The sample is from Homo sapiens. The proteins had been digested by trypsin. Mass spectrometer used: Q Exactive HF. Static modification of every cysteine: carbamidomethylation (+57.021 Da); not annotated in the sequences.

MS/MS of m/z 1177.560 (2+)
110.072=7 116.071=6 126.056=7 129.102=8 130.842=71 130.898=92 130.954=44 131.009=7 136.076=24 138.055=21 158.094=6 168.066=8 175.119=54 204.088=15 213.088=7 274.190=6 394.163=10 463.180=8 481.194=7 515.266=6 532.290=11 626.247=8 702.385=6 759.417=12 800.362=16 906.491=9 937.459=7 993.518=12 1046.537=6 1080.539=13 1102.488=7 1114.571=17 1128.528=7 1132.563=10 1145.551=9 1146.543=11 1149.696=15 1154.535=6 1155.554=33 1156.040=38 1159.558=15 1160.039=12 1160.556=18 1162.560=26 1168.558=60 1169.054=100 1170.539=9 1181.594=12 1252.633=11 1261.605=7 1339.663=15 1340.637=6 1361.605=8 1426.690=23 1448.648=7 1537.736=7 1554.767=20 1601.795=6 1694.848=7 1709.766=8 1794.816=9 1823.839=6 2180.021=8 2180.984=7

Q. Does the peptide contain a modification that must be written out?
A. Yes, the peptide has acetylation on the N-terminus.

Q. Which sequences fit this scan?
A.
1) [Acetyl]-TSYSYRQSSATSSFGGLGGGSVR (prob. 0.99)

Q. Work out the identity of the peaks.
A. 175.119 y(1), 274.190 y(2), 532.290 y(6), 702.385 y(8), 759.417 y(9), 906.491 y(10), 993.518 y(11), 1080.539 y(12), 1181.594 y(13), 1252.633 y(14), 1339.663 y(15), 1426.690 y(16), 1554.767 y(17), 937.459 y(19)^2+, 394.163 b(3), 481.194 b(4), 800.362 b(6), 1102.488 b(9), 1361.605 b(12), 1448.648 b(13), 1709.766 b(16), 2180.021 b(22), 158.094 y(1)-17, 515.266 y(6)-17, 1537.736 y(17)-17, 213.088 b(2)-18, 463.180 b(4)-18, 626.247 b(5)-18, 116.071 a(1), 1168.558 prec-18^2+, 1169.054 prec-17^2+, 136.076 imm. Y

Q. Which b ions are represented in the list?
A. b3, b4, b6, b9, b12, b13, b16 and b22.

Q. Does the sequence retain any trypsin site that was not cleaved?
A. Total missed: 1 (after R6).